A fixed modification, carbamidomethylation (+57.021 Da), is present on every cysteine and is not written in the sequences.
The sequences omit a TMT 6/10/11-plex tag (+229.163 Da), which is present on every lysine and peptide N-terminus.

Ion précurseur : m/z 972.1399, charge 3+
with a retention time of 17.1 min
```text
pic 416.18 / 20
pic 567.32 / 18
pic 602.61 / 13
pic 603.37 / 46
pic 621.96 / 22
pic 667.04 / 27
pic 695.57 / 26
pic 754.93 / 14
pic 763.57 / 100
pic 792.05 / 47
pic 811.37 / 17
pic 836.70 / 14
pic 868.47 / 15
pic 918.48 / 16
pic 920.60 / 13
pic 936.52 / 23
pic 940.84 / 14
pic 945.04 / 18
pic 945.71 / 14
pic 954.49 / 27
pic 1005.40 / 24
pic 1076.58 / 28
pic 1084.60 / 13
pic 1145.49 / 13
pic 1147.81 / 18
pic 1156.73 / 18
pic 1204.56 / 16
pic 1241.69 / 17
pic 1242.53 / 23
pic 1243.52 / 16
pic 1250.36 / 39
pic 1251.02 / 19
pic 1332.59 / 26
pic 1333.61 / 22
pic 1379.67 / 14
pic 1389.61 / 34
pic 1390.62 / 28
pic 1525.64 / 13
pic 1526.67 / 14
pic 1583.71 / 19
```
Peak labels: 416.18 -> b2; 567.32 -> b10++; 603.37 -> y4; 621.96 -> y11++; 667.04 -> b12++; 695.57 -> b13++; 763.57 -> y14++; 792.05 -> y15++; 811.37 -> b6; 836.70 -> b16++; 868.47 -> b7; 1005.40 -> b8; 1076.58 -> b9; 1084.60 -> b21++; 1145.49 -> y10; 1156.73 -> b23++ or y23-NH3++; 1204.56 -> b11; 1241.69 -> b25++; 1242.53 -> y11; 1243.52 -> y11 isotope; 1250.36 -> y25++; 1332.59 -> b12; 1333.61 -> b12 isotope; 1389.61 -> b13; 1390.62 -> b13 isotope; 1525.64 -> y14; 1526.67 -> y14 isotope
Top candidate: GEP[Oxidation]GPQGHAGAQGP[Oxidation]P[Oxidation]GPP[Oxidation]GNNGSP[Oxidation]GGK (fair, 65%)
Measured neutral mass: 2913.398 Da

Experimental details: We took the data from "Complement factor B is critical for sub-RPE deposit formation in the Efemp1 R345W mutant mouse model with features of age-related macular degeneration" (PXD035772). Origin (species): Mus musculus. Proteolysis: trypsin. Instrument and fragmentation method: Orbitrap Fusion Lumos, CID. The fragment scans are low resolution (about ±0.5 m/z).